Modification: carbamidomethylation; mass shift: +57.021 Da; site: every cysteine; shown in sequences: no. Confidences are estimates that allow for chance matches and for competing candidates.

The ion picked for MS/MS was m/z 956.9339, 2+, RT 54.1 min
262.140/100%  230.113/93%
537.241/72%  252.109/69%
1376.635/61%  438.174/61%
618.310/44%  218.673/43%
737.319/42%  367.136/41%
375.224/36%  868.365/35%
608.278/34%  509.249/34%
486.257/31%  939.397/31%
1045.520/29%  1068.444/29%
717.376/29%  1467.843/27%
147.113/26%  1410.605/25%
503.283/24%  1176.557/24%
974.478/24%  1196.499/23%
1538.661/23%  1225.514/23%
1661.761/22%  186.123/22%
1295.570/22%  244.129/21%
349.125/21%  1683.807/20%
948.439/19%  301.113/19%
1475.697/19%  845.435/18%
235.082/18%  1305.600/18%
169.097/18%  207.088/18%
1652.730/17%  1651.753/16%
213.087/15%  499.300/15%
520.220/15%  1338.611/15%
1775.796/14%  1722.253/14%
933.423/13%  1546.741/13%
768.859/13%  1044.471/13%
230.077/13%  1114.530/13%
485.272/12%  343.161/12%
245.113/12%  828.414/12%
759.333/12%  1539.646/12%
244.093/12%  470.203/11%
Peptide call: HNDAVAEMAEQVDQLN[Deamidated]K (0.99)
Mods: deamidation on N16
Chemical formula: C78H125N23O31S
Error: -5.2 ppm
Matched intensity: 73%
Bonds covered: 15 of 16
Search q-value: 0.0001
Order not shown by the fragments: H1-N2
Fragment ions: 147.113 = y1; 262.140 = y2; 375.224 = y3; 503.283 = y4; 618.310 = y5; 717.376 = y6; 845.435 = y7; 974.478 = y8; 1045.520 = y9; 1176.557 = y10; 1305.600 = y11; 1376.635 = y12; 1475.697 = y13; 1546.741 = y14; 1661.761 = y15; 252.109 = b2; 367.136 = b3; 438.174 = b4; 537.241 = b5; 608.278 = b6; 737.319 = b7; 868.365 = b8; 939.397 = b9; 470.203 = b9(2+); 1068.444 = b10; 1196.499 = b11; 1295.570 = b12; 1410.605 = b13; 1538.661 = b14; 244.129 = y2-H2O; 245.113 = y2-NH3; 485.272 = y4-H2O; 486.257 = y4-NH3; 828.414 = y7-NH3; 235.082 = b2-NH3; 349.125 = b3-H2O; 520.220 = b5-NH3; 509.249 = a5; 230.077 = ND internal; 244.093 = DQ internal; 301.113 = NDA internal; 343.161 = QVD internal

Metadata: Source species: Drosophila melanogaster. Sample details: material: flight muscle. Protease for the digest: trypsin. Instrument and fragmentation method: Q Exactive HF, HCD.